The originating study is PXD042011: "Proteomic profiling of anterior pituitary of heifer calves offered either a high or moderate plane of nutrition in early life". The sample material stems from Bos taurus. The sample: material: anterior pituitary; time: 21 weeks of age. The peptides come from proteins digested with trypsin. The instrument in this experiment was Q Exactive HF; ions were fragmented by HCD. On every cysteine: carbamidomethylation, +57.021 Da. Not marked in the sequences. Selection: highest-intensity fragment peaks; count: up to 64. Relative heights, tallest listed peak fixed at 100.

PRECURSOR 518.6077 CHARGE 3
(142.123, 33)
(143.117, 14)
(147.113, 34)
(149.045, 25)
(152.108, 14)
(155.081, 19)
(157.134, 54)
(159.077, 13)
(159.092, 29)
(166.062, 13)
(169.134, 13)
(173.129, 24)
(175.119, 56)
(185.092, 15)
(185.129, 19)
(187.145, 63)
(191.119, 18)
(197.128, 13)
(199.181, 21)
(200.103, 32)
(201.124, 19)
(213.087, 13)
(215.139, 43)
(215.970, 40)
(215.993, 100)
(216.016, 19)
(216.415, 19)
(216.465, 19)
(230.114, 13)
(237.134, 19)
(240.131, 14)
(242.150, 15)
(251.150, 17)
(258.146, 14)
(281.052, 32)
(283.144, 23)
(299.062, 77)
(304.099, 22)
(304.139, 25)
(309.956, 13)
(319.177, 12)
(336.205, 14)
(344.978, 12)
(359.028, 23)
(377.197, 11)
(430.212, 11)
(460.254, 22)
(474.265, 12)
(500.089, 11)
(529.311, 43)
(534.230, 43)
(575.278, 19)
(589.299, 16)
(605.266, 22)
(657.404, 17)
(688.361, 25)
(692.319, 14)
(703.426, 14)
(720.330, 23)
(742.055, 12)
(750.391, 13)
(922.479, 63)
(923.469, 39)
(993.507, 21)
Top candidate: LTGAAFAPHLDDAVR (prob. 0.99)
Molecular formula: C69H108N20O21 | Calculated mass: 1552.7998 Da | Backbone bonds with an ion: 7 of 14 | Source protein: Dynein axonemal assembly factor 5 (DNAAF5, G3N314) | Species: Bos taurus | Precursor neutral mass: 1552.801 Da | Order not fixed by the main ion series: L1-T2, G3-F6, P8-H9, D12-V14
Assigned peaks:
y1 +R	175.119
y4 +DAV	460.254
y5 +D	575.278
y6 +L	688.361
y8 +PH	922.479
y9 +A	993.507
b2 +LT	215.139
b2-H2O	197.128
a2	187.145
int(GAA)	200.103
int(TGA)	230.114